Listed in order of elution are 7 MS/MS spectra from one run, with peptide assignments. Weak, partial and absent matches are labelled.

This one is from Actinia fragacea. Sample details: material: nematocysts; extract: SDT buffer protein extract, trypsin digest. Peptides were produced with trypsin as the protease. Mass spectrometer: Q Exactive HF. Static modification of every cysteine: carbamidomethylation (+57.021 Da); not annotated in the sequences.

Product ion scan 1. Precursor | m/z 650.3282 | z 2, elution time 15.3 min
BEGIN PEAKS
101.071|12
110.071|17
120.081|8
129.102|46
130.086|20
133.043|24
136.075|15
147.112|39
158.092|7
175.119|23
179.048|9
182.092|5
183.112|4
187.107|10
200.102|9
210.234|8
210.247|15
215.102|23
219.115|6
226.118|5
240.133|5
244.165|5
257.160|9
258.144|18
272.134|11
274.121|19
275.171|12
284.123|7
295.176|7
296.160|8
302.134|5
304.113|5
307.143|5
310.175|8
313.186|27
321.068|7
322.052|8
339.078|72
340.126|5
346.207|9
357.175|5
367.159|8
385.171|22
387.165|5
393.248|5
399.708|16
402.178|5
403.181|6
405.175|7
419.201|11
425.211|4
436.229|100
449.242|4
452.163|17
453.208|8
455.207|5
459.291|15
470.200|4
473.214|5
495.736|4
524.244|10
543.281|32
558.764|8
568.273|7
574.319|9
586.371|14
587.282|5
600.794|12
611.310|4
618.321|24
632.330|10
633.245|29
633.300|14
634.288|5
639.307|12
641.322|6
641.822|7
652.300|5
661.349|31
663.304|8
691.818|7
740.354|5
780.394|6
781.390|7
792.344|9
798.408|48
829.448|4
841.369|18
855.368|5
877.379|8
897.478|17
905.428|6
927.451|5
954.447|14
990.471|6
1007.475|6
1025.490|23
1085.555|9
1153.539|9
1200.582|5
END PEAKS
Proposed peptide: unidentified
Precursor neutral mass: 1298.642 Da

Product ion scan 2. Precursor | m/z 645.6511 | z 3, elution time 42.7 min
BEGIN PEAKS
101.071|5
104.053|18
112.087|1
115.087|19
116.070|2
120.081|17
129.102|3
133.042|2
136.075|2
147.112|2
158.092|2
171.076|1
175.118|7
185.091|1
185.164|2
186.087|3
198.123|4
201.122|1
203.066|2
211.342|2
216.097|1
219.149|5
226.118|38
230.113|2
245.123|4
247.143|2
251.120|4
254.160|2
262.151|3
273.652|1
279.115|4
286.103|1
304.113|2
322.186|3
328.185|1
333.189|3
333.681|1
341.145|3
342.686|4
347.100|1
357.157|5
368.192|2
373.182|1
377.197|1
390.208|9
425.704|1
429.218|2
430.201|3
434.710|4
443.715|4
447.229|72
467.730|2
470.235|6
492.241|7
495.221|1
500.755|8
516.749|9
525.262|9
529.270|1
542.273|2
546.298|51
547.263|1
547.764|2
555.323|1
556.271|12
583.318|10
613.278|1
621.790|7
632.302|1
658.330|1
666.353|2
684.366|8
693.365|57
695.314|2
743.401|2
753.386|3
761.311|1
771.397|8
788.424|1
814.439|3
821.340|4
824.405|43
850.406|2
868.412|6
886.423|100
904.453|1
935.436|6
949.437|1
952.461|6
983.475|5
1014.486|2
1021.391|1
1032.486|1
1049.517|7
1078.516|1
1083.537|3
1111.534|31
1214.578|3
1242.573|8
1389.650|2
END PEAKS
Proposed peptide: none found
Precursor neutral mass: 1933.931 Da

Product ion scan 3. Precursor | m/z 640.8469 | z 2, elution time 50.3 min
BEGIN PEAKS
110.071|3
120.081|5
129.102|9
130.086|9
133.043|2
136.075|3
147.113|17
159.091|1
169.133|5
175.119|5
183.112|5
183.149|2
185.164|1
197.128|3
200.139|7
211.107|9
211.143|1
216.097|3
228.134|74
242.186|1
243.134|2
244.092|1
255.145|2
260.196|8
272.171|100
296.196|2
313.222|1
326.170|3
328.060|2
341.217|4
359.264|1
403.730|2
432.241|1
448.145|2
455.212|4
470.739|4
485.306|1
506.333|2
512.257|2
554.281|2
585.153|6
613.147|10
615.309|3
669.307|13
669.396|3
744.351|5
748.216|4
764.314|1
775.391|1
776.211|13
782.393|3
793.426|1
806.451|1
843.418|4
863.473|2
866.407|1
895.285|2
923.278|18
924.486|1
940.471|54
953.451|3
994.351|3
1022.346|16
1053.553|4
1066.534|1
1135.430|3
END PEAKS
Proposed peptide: unassigned
Precursor neutral mass: 1279.679 Da

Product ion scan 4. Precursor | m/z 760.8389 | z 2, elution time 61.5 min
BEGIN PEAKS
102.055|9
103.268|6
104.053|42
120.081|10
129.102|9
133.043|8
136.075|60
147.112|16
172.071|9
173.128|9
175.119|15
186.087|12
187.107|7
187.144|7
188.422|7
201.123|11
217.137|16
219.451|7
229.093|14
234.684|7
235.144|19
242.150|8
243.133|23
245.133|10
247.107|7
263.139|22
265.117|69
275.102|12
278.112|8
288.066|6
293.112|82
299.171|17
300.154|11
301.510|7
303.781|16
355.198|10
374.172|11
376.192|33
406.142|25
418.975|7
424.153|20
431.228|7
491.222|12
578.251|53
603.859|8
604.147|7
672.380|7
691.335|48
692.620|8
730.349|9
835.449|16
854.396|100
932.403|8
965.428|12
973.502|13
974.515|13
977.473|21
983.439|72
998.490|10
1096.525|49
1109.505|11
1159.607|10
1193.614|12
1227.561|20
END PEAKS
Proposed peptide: EYMLEYLSDNSR via the M+1 peak [99%]
Modified residues: none
Formula: C65H98N16O24S
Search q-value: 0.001
Precursor neutral mass: 1519.663 Da (M+1 peak)
Identified fragments:
175.119,y1
376.192,y3
491.222,y4
578.251,y5
691.335,y6
854.396,y7
983.439,y8
1096.525,y9
1227.561,y10
293.112,b2
424.153,b3
965.428,y8-H2O
275.102,b2-H2O
406.142,b3-H2O
102.055,a1
265.117,a2
173.128,LS-CO internal
201.123,LS internal
217.137,ML-CO internal
243.133,LE internal
245.133,ML internal
374.172,MLE internal
104.053,imm(M)
136.075,imm(Y)

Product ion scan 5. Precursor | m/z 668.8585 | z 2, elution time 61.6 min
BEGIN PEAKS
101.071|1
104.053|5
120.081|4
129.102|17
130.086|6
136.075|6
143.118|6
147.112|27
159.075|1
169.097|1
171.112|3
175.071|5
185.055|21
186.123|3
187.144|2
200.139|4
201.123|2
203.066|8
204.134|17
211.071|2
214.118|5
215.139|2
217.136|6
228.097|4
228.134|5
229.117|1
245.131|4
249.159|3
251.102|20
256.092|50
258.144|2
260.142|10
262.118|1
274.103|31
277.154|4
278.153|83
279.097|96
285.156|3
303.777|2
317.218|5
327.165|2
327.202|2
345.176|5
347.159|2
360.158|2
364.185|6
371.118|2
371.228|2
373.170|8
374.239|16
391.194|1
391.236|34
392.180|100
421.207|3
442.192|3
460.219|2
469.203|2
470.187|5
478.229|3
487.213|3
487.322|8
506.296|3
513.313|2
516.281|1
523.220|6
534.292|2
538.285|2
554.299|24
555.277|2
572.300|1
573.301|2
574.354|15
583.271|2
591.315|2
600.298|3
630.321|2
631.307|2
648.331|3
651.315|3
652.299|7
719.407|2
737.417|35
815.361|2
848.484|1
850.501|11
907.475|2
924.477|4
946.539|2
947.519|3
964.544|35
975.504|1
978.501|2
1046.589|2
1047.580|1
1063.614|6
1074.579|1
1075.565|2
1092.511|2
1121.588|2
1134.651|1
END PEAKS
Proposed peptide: unknown
Precursor neutral mass: 1335.702 Da

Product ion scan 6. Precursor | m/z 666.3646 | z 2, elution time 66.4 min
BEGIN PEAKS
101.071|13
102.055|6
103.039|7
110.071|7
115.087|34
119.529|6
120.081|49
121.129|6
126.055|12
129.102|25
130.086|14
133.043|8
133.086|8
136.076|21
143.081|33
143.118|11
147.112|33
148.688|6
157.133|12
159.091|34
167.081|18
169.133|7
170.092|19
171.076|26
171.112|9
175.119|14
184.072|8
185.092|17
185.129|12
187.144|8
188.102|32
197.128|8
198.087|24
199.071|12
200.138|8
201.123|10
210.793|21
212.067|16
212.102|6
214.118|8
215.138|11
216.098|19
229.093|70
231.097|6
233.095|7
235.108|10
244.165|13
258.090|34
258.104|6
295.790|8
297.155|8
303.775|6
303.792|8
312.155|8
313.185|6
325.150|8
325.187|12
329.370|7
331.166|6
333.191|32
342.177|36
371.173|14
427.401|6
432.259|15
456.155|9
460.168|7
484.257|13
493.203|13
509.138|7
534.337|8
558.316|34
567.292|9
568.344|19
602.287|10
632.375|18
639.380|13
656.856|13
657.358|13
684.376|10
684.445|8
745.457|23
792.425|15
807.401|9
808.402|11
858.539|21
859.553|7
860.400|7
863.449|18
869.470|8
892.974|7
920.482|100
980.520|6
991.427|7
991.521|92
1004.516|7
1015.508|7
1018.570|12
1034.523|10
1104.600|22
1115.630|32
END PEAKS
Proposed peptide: QSPCLLTVVWK via the M+1 peak [99%]
Modified residues: only the fixed ones
Formula: C61H99N15O16S
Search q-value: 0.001
Precursor neutral mass: 1330.715 Da (M+1 peak)
Identified fragments:
147.112,y1
333.191,y2
432.259,y3
632.375,y5
745.457,y6
858.539,y7
1018.570,y8
1115.630,y9
558.316,y9 2+
216.098,b2
129.102,y1-H2O
130.086,y1-NH3
198.087,b2-H2O
199.071,b2-NH3
456.155,b4-NH3
980.520,b9-H2O
101.071,a1
188.102,a2
656.856,prec-H2O 2+
371.173,PCL internal
484.257,PCLL internal
684.376,PCLLTV internal
133.043,imm(C(cam))
159.091,imm(W)
657.358,prec-H2O 2+ isotope

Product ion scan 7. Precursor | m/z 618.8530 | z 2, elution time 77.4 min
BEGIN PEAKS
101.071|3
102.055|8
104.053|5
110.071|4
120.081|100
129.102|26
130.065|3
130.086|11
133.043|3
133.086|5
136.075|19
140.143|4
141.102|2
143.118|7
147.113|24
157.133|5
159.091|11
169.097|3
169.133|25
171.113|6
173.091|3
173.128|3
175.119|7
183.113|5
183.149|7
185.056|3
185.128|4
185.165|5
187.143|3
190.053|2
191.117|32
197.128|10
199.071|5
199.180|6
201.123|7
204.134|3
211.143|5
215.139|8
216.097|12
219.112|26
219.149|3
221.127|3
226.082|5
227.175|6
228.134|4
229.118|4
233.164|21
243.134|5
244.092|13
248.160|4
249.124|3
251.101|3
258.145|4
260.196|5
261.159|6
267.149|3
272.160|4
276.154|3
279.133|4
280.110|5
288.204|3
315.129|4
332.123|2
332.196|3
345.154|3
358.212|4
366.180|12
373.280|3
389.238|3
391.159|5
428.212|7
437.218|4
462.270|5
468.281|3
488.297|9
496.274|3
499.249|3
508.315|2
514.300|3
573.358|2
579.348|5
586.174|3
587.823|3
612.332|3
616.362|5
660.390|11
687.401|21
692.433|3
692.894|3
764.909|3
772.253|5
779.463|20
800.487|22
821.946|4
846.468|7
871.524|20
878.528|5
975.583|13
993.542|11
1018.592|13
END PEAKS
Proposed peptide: AFFALAQDILK [99%]
Modified residues: none
Formula: C60H93N13O15
Mass error: +0.0 ppm
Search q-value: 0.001
Precursor neutral mass: 1235.691 Da
Identified fragments:
147.113,y1
260.196,y2
373.280,y3
616.362,y5
687.401,y6
800.487,y7
871.524,y8
1018.592,y9
219.112,b2
366.180,b3
437.218,b4
129.102,y1-H2O
130.086,y1-NH3
191.117,a2
315.129,AQD internal
332.196,FAL internal
428.212,LAQD internal
101.071,imm(Q)
120.081,imm(F)